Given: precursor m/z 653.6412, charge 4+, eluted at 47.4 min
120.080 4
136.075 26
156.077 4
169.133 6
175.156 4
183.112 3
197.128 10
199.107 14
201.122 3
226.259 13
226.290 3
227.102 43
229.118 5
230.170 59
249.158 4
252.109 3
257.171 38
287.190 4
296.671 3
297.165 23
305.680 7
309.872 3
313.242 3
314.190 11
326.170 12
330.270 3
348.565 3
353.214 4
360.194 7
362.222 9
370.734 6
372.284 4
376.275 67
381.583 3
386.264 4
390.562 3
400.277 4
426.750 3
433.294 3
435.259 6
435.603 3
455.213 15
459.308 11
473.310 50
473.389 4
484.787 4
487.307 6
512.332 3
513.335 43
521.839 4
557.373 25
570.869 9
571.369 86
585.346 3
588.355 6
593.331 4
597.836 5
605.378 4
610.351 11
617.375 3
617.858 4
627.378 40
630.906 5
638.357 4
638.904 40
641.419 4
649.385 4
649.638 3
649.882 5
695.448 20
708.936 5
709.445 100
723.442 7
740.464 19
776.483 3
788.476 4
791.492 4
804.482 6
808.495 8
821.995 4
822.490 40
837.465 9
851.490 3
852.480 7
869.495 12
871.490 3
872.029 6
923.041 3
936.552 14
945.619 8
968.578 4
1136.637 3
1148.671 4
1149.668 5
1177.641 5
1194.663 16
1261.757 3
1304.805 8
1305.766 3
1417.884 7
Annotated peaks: 709.445 = b9++, 571.369 = b7++, 376.275 = y1, 230.170 = intact tag, 473.310 = b5++, 513.335 = y2, 227.102 = int. PE, 627.378 = y3, 822.490 = b11++, 257.171 = y2++, 136.075 = imm(Y), 740.464 = y4, 1194.663 = y8, 455.213 = int. PEVE, 199.107 = int. PE-CO, 936.552 = b13++, 326.170 = int. PEV, 869.495 = y5, 314.190 = y3++, 610.351 = y3-NH3, 459.308 = a3, 197.128 = int. PV, 362.222 = y4-NH3++, 945.619 = b5, 1304.805 = b8, 360.194 = int. PVY, 1417.884 = b9, 852.480 = y5-NH3, 305.680 = y3-NH3++, 723.442 = y4-NH3, 169.133 = int. PV-CO, 872.029 = b12++, 370.734 = y4++, 487.307 = b3, 588.355 = b4, 435.259 = y5++, 229.118 = int. EV, 1177.641 = y8-NH3, 597.836 = y8++, 287.190 = b1, 484.787 = y6++, 372.284 = a2, 400.277 = b2, 968.578 = y6, 649.385 = prec-NH3++++, 521.839 = b6++, 649.638 = prec-NH3++++ isotope, 252.109 = int. NH, 426.750 = y5-NH3++, 201.122 = int. IS, 183.112 = int. IS-H2O, 851.490 = y5-H2O
Sequence: (+229.16)-GISTK(+229.16)PVYIPEVELNHK(+229.16)
Certainty: 99%
Mass error: +0.1 ppm; Share of listed intensity explained: 75%; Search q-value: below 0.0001; Source protein: E3 ubiquitin/ISG15 ligase TRIM25 (TRIM25, Q14258)

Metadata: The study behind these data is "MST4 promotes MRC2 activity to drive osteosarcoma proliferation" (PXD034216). Species sampled: Homo sapiens. Protein digestion was performed with trypsin. The spectra come from Orbitrap Fusion, and fragmentation was by HCD.